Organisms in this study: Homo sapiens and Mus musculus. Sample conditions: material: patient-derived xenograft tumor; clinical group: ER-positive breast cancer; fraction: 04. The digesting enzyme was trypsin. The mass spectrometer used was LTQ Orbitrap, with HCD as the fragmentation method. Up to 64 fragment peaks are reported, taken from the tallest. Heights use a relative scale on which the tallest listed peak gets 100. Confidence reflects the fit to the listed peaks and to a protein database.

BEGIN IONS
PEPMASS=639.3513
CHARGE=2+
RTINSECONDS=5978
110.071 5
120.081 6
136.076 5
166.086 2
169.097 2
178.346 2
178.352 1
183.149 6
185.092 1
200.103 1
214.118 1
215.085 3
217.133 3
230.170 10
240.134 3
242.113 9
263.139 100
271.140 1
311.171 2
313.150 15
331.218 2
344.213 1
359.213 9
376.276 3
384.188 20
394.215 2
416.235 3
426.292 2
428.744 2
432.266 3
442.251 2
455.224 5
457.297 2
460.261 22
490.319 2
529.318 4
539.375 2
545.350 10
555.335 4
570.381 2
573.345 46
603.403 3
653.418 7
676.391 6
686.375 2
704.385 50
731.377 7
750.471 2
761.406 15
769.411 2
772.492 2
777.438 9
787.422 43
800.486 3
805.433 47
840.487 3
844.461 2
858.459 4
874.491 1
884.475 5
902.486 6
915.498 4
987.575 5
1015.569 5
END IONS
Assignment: [TMT6plex]-ETLMTPIPF [almost certain, 99%]
PTMs: a TMT 6/10/11-plex tag on the N-terminus
Chemical formula: C57[13C]4H97N10[15N]O16S
Calculated monoisotopic mass: 1276.6940 Da
Precursor error: -4.7 ppm
Share of listed intensity explained: 71%
Bonds covered: 8 of 8
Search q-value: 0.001
From protein: TBC1 domain family member 5 (TBC1D5, Q92609)
Taxon: Homo sapiens
Peptide ends: one end was not made by the enzyme
Peak labels: 166.086 y1 +F; 263.139 y2 +P; 359.213 b1 +[TMT6plex]-E; 460.261 b2 +T; 573.345 b3 +L; 704.385 b4 +M; 805.433 b5 +T; 902.486 b6 +P; 1015.569 b7 +I; 442.251 b2-18; 555.335 b3-18; 686.375 b4-18; 787.422 b5-18; 884.475 b6-18; 331.218 a1; 432.266 a2; 545.350 a3; 676.391 a4; 777.438 a5; 874.491 a6; 987.575 a7; 120.081 imm F; 230.170 tag ion